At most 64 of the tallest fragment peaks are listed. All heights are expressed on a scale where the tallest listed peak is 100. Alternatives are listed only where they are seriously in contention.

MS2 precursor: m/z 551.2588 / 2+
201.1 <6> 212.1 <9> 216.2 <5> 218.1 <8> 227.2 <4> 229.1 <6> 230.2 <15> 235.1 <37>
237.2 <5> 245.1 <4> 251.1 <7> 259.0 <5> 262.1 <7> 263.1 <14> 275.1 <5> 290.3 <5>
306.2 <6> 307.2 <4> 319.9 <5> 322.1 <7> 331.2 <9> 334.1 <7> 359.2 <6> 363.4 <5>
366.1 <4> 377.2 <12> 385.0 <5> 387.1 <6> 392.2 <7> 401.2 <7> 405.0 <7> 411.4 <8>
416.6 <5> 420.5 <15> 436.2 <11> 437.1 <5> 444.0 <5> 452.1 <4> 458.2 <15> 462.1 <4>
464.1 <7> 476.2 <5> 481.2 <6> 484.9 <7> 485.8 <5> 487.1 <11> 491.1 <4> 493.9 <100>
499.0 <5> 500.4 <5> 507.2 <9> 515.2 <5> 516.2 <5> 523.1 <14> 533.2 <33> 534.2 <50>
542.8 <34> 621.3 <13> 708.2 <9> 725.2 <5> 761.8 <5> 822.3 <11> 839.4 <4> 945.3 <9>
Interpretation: DFNSYGSRR (firm, 99%)
Mods: none | Calculated mass: 1100.4999 Da | Mass error: +2.8 ppm | Intensity explained: 40% | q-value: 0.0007 | Source protein: Aconitate hydratase A (citB, P09339) | Protein positions: 718-726 | Organism: Bacillus subtilis | Observed mass: 1100.503 Da | Stretches of unproven order: S4-S7
Assignments:
- y8(2+), 493.9
- a2, 235.1
- y7(2+), 420.5
- y4-NH3, 458.2
- b2, 263.1
- y5-NH3, 621.3
- b3, 377.2
- a4, 436.2
- y7-NH3, 822.3
- y2, 331.2
- y7-H2O(2+), 411.4
- y3-NH3, 401.2
- b3-H2O, 359.2
- b2-H2O, 245.1
- y7, 839.4

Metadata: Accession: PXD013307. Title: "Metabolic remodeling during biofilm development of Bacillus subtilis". Source species: Bacillus subtilis subsp. subtilis NCIB 3610 = ATCC 6051 = DSM 10. Proteins were digested with trypsin. Fragmentation type: HCD. The fragment scans are low resolution (about ±0.5 m/z).